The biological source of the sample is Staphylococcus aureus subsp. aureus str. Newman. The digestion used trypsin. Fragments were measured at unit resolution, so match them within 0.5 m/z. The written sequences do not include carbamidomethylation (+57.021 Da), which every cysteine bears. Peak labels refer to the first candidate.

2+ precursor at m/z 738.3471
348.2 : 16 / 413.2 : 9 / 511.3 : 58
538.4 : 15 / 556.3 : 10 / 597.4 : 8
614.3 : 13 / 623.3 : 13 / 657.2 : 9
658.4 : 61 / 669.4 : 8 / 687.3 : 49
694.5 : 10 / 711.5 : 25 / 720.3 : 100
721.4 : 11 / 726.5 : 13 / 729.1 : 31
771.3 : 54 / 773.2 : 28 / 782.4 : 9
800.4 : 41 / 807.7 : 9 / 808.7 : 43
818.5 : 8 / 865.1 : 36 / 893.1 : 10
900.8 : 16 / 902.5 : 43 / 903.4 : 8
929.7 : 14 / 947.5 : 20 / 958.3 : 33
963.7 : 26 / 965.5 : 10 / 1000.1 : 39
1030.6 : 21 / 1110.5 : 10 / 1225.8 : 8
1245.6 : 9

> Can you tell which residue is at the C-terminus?
That is arginine (R).

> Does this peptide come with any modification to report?
Yes, it has a heavy SILAC label on R12.

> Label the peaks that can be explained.
* 348.2 = y2
* 511.3 = y3
* 556.3 = b6-H2O
* 614.3 = y10-H2O 2+
* 623.3 = y10 2+
* 658.4 = y4
* 687.3 = b7-H2O
* 729.1 = prec-H2O 2+
* 771.3 = y5
* 800.4 = b8-H2O
* 818.5 = b8
* 902.5 = y6
* 903.4 = y6 M+1
* 947.5 = b9-H2O
* 965.5 = b9
* 1030.6 = y7
* 1110.5 = b10-H2O
* 1245.6 = y10

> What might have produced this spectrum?
ETGGTQMLFYYR[Label:13C(6)15N(4)]
Confidence: 99%

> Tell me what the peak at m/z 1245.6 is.
Assignment for m/z 1245.6: y10, i.e. the last 10 residues (GGTQMLFYYR), charge 1+.

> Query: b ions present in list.
b8 and b9.

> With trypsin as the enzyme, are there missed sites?
It has none.